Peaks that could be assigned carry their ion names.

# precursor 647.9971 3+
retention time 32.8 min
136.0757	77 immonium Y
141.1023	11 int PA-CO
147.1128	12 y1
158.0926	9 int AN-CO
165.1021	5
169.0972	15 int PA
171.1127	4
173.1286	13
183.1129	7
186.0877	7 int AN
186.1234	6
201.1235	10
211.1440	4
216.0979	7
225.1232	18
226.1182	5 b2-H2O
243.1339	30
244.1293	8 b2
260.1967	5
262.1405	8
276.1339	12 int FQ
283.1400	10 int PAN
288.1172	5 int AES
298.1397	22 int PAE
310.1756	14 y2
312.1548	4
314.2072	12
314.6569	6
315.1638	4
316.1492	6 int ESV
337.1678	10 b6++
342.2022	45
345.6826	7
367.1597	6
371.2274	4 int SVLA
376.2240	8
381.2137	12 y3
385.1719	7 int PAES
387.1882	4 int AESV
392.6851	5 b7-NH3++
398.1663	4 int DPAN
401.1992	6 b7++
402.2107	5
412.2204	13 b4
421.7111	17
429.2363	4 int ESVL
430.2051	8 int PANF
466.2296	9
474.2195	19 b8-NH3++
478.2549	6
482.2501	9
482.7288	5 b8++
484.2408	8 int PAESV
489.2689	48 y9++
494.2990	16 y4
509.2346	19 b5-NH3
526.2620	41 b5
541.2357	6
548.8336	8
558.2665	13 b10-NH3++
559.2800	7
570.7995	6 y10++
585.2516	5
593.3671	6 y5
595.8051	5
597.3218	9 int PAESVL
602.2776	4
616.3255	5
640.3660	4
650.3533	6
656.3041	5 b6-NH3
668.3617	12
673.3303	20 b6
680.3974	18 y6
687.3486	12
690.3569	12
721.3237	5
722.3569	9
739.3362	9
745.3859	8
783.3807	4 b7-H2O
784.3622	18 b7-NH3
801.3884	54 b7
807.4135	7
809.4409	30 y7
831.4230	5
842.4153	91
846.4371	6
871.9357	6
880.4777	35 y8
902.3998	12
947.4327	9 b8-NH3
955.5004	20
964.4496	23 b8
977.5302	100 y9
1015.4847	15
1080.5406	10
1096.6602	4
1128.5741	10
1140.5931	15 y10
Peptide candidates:
1. KDPANFQYPAESVLAYK picked at isotope +1	fairly confident, 90%
Calculated mass: 1939.9680 Da
Species: Homo sapiens

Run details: The sample under study is from Homo sapiens. The sample: run type: fraction series; strain: Hep3B; material: cells; health: hepatocellular carcinoma; method: Q Exactive, data-dependent LC-MS/MS; fraction: fraction 6. Spectra were acquired by HCD fragmentation.